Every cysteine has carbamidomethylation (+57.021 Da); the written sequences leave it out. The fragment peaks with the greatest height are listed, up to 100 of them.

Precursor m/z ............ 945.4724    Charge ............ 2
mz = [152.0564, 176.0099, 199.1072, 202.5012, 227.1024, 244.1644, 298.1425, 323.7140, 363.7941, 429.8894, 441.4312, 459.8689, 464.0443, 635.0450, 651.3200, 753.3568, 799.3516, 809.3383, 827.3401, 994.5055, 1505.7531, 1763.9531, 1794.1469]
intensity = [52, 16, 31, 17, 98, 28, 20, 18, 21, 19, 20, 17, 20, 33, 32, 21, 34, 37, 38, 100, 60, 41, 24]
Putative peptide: SAPEPAETLPFVFEMPK (90%)
Molecular formula: C88H132N18O26S | Error: +1.1 ppm | Backbone bonds with an ion: 4 of 16 | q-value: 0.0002 | Neutral mass: 1888.930 Da | Residues whose order the peaks leave open: S1-E4, P5-L9, P10-V12, F13-M15, P16-K17
Marked peaks: 244.1644 y2, 298.1425 internal-APE, 651.3200 y5, 994.5055 y8, 1505.7531 y13

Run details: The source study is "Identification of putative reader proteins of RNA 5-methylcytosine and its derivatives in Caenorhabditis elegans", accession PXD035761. The biological source of the sample is Caenorhabditis elegans. Sample conditions: material: whole worm lysate, RNA bait pulldown; time: gravid adult; medium: NGM plates with E. coli HB101. Cleavage enzyme: trypsin. Instrument = Q Exactive. Fragment peaks have been charge-reduced to 1+ wherever their charge could be determined.